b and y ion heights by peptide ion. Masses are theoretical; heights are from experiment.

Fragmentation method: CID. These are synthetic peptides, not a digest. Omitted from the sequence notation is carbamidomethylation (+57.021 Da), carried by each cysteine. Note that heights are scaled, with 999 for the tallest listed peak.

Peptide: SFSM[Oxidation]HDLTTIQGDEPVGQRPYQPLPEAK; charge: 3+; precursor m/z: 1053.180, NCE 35
-----
444.2453  327 "y4"
599.8326  36 "y10++"
606.2341  73 "b5"
639.2952  18 "b11++"
654.3821  164 "y6"
663.8619  18 "y11++"
692.3726  73 "y12++"
721.2610  145 "b6"
725.3194  18 "b13++"
782.4407  36 "y7"
789.8407  18 "b14++"
790.4332  545 "y14++"
834.3451  145 "b7"
854.9545  999 "y15++"
912.4680  73 "y16++"
935.3928  91 "b8"
940.9787  327 "y17++"
980.4413  36 "b18++"
1005.0080  363 "y18++"
1036.4404  109 "b9"
1042.5568  109 "y9"
1061.5500  54 "y19++"
1112.0739  436 "y20++"
1149.5245  91 "b10"
1162.5977  563 "y21++"
1188.5499  54 "b21++"
1198.6578  54 "y10"
1219.1398  545 "y22++"
1252.5792  291 "b22++"
1276.6532  563 "y23++"
1277.5830  236 "b11"
1301.1056  54 "b23++"
1326.7164  73 "y11"
1334.6045  54 "b12"
1345.1826  436 "y24++"
1357.6476  527 "b24++"
1383.7379  91 "y12"
1449.6315  327 "b13"
1462.2163  73 "y26++"
1470.6953  291 "b26++"
1482.8064  18 "y13"
1506.2139  127 "b27++"
1578.6741  127 "b14"
1579.8591  127 "y14"
1708.9017  36 "y15"
1774.7953  18 "b16"
1880.9501  18 "y17"
-----

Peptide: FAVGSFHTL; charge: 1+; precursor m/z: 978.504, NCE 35
-----
370.2085  140 "y3"
462.2347  10 "b5"
517.2769  60 "y4"
604.3090  50 "y5"
609.3031  40 "b6"
661.3304  210 "y6"
746.3621  729 "b7"
760.3988  300 "y7"
831.4359  30 "y8"
847.4097  999 "b8"
-----

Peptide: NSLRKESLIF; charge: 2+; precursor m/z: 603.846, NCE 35
-----
202.0822  73 "b2"
279.1703  145 "y2"
315.1663  91 "b3"
364.7061  54 "b6++"
408.2221  73 "b7++"
446.7662  109 "y7++"
464.7642  345 "b8++"
471.2674  145 "b4"
479.2864  18 "y4"
503.3082  254 "y8++"
521.3062  999 "b9++"
546.8242  36 "y9++"
728.4050  363 "b6"
736.4240  36 "y6"
815.4370  91 "b7"
892.5251  36 "y7"
928.5211  327 "b8"
1041.6051  91 "b9"
-----

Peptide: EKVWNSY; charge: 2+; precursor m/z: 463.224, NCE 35
-----
182.0812  999 "y1"
269.1132  500 "y2"
329.1714  227 "b5++"
357.2133  91 "b3"
372.6874  136 "b6++"
383.1561  681 "y3"
543.2925  182 "b4"
569.2354  500 "y4"
657.3355  136 "b5"
668.3038  545 "y5"
744.3675  454 "b6"
-----

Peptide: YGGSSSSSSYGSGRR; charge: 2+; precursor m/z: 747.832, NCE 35
-----
221.0921  33 "b2"
278.1135  115 "b3"
331.2201  33 "y2"
365.1456  115 "b4"
388.2415  197 "y3"
435.2148  82 "y8++"
475.2736  65 "y4"
478.7309  164 "y9++"
522.2469  442 "y10++"
532.2950  164 "y5"
539.2096  262 "b6"
565.7629  459 "y11++"
609.2789  557 "y12++"
626.2416  65 "b7"
637.7896  999 "y13++"
660.7762  147 "b14++"
666.3004  475 "y14++"
695.3583  508 "y6"
713.2737  131 "b8"
782.3904  246 "y7"
800.3057  65 "b9"
869.4224  180 "y8"
956.4544  98 "y9"
1043.4865  65 "y10"
1107.4225  33 "b12"
1130.5184  33 "y11"
1217.5505  16 "y12"
1274.5720  65 "y13"
1320.5450  852 "b14"
-----

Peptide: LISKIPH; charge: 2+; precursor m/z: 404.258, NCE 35
-----
156.0768  70 "y1"
227.1754  200 "b2"
253.1295  150 "y2"
291.1739  140 "y5++"
314.2074  20 "b3"
347.7159  120 "y6++"
366.2136  60 "y3"
442.3024  20 "b4"
494.3085  40 "y4"
555.3865  50 "b5"
581.3406  999 "y5"
652.4392  60 "b6"
694.4246  30 "y6"
-----

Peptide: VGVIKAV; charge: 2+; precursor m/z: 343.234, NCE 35
-----
118.0863  100 "y1"
157.0972  390 "b2"
189.1234  50 "y2"
249.1759  20 "b5++"
256.1656  340 "b3"
265.1891  320 "y5++"
284.6945  40 "b6++"
293.6998  20 "y6++"
317.2183  180 "y3"
369.2496  80 "b4"
430.3024  879 "y4"
497.3446  30 "b5"
529.3708  899 "y5"
568.3817  280 "b6"
586.3923  999 "y6"
-----

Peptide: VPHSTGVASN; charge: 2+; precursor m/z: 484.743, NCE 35
-----
197.1284  20 "b2"
220.0928  519 "y2"
290.1479  30 "b6++"
291.1299  490 "y3"
334.1874  90 "b3"
339.6821  10 "b7++"
375.2007  80 "b8++"
386.6828  20 "y8++"
390.1983  30 "y4"
418.7167  120 "b9++"
421.2194  50 "b4"
435.2092  100 "y9++"
447.2198  50 "y5"
522.2671  40 "b5"
548.2675  60 "y6"
579.2885  70 "b6"
635.2995  60 "y7"
678.3569  849 "b7"
749.3940  999 "b8"
772.3584  30 "y8"
836.4261  939 "b9"
-----

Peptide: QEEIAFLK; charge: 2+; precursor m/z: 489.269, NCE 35
-----
147.1128  30 "y1"
239.6548  50 "y4++"
258.1085  40 "b2"
260.1969  220 "y2"
360.7182  10 "y6++"
387.1510  30 "b3"
407.2653  519 "y3"
425.2395  60 "y7++"
478.3024  999 "y4"
571.2722  20 "b5"
591.3865  170 "y5"
718.3406  70 "b6"
720.4291  170 "y6"
831.4247  110 "b7"
849.4716  20 "y7"
-----

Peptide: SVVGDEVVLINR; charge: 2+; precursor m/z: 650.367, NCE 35
-----
187.1077  20 "b2"
286.1761  60 "b3"
289.1619  380 "y2"
343.1976  20 "b4"
402.2459  569 "y3"
458.2245  50 "b5"
515.3300  809 "y4"
557.3168  999 "y10++"
587.2672  80 "b6"
606.8510  20 "y11++"
614.3984  719 "y5"
686.3356  170 "b7"
713.4669  280 "y6"
785.4039  200 "b8"
842.5094  150 "y7"
898.4880  130 "b9"
957.5364  100 "y8"
1011.5721  210 "b10"
1014.5579  370 "y9"
1113.6262  190 "y10"
1125.6150  30 "b11"
-----